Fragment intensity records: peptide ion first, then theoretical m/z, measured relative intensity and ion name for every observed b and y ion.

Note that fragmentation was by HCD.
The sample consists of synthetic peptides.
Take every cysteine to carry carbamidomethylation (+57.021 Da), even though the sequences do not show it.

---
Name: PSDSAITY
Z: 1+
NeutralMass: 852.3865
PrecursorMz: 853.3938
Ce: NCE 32
mz: [185.092, 283.129, 300.119, 387.151, 458.188, 571.272, 672.320]
I: [10.0, 7.0, 64.0, 29.0, 100.0, 25.0, 8.0]
ion: ["b2", "y2", "b3", "b4", "b5", "b6", "b7"]

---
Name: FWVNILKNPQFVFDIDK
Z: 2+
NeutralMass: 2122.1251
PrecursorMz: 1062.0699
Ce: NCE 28
mz: [147.113, 262.140, 334.155, 375.224, 433.223, 490.251, 547.266, 620.846, 637.319, 660.350, 694.380, 732.398, 736.388, 743.914, 773.434, 788.940, 845.962, 874.962, 883.456, 895.496, 901.529, 931.504, 988.536, 989.017, 1011.515, 1015.572, 1108.567, 1222.610, 1240.684, 1350.705, 1387.752, 1463.789, 1486.821, 1576.873, 1633.889, 1690.916]
I: [10.0, 33.0, 63.0, 30.0, 21.0, 26.0, 34.0, 3.0, 44.0, 58.0, 8.0, 3.0, 19.0, 6.0, 33.0, 2.0, 31.0, 7.0, 16.0, 49.0, 14.0, 2.0, 14.0, 16.0, 6.0, 53.0, 100.0, 81.0, 6.0, 52.0, 7.0, 50.0, 10.0, 7.0, 2.0, 7.0]
ion: ["y1", "y2", "b2", "y3", "b3", "y4", "b4", "b10++", "y5", "b5", "b11++", "y12++", "y6", "b12++", "b6", "y13++", "y14++", "b14++", "y7", "y15++", "b7", "b15++", "y16++", "b16++", "y8", "b8", "y9", "y10", "b10", "y11", "b11", "y12", "b12", "y13", "b13", "y14"]

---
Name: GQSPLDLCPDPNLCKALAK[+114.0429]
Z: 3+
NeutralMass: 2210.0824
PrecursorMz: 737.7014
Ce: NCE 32
mz: [186.087, 261.156, 273.119, 332.193, 445.277, 483.256, 516.314, 564.813, 598.283, 622.327, 644.409, 670.853, 711.367, 750.869, 804.440, 864.924, 871.398, 917.524, 969.992, 1013.508, 1031.567, 1083.478, 1128.619, 1243.646, 1340.699, 1500.730]
I: [100.0, 79.0, 42.0, 67.0, 15.0, 2.0, 10.0, 29.0, 5.0, 3.0, 17.0, 17.0, 7.0, 18.0, 35.0, 6.0, 4.0, 21.0, 16.0, 8.0, 10.0, 3.0, 68.0, 5.0, 47.0, 11.0]
ion: ["b2", "y1", "b3", "y2", "y3", "b5", "y4", "y9++", "b6", "y10++", "y5", "y11++", "b7", "y12++", "y6", "y14++", "b8", "y7", "y16++", "y17++", "y8", "b10", "y9", "y10", "y11", "y12"]

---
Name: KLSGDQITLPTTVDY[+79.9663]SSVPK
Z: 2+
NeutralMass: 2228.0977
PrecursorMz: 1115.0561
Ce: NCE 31
mz: [147.113, 242.186, 244.166, 329.218, 343.234, 430.266, 501.267, 517.298, 629.325, 742.409, 760.328, 843.457, 875.355, 956.541, 974.423, 1154.642, 1176.518, 1273.571, 1354.758, 1386.655, 1469.785, 1487.703, 1600.787, 1712.814, 1985.947]
I: [8.0, 4.0, 100.0, 2.0, 5.0, 4.0, 13.0, 6.0, 8.0, 28.0, 8.0, 19.0, 8.0, 76.0, 4.0, 5.0, 2.0, 61.0, 8.0, 10.0, 5.0, 14.0, 4.0, 2.0, 2.0]
ion: ["y1", "b2", "y2", "b3", "y3", "y4", "b5", "y5", "b6", "b7", "y6", "b8", "y7", "b9", "y8", "b11", "y10", "y11", "b13", "y12", "b14", "y13", "y14", "b15", "b18"]

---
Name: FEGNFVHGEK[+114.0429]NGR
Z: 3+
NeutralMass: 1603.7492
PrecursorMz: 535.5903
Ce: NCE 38
mz: [175.119, 232.140, 277.118, 334.140, 346.183, 448.183, 456.226, 505.760, 579.294, 588.321, 636.316, 664.826, 717.364, 729.348, 774.385, 911.444, 1010.513, 1157.581]
I: [6.0, 4.0, 14.0, 2.0, 6.0, 7.0, 76.0, 11.0, 8.0, 16.0, 4.0, 26.0, 15.0, 12.0, 100.0, 93.0, 20.0, 3.0]
ion: ["y1", "y2", "b2", "b3", "y3", "b4", "y7++", "y8++", "y9++", "y4", "y10++", "y11++", "y5", "y12++", "y6", "y7", "y8", "y9"]